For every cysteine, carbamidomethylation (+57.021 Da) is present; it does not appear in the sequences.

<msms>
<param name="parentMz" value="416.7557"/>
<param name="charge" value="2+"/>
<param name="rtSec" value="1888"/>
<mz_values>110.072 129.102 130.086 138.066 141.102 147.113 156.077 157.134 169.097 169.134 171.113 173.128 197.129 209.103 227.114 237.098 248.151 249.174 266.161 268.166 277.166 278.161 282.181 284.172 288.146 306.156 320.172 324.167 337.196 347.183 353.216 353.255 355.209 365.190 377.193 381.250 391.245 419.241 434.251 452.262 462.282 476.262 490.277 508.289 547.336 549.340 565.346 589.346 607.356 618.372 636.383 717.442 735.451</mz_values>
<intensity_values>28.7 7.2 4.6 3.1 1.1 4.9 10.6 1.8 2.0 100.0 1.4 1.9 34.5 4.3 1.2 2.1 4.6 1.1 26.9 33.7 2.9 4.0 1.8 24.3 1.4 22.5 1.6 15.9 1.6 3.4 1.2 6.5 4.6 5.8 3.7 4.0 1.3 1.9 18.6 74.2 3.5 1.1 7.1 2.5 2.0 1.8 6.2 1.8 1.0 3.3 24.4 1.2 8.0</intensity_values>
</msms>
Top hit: PVAIPAHK (99%)
Modifications: none | Molecular formula: C39H65N11O9 | Precursor mass error: +0.2 ppm | Cleavages seen: 7 of 7 | Order not fixed by the main ion series: none
Peak annotations: 110.07 = H immonium, 129.10 = y(1)-H2O, 130.09 = y(1)-NH3, 141.10 = internal-PA-CO, 147.11 = y(1), 169.10 = internal-PA, 169.13 = a(2), 171.11 = internal-VA, 197.13 = b(2), 209.10 = internal-AH, 266.16 = y(2)-H2O, 268.17 = b(3), 282.18 = internal-AIP, 284.17 = y(2), 306.16 = internal-PAH, 337.20 = y(3)-H2O, 353.22 = internal-AIPA, 353.26 = a(4), 355.21 = y(3), 381.25 = b(4), 419.24 = internal-IPAH, 434.25 = y(4)-H2O, 452.26 = y(4), 549.34 = b(6), 565.35 = y(5), 636.38 = y(6), 735.45 = y(7)

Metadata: Sample species: Homo sapiens. Acquired with HCD fragmentation.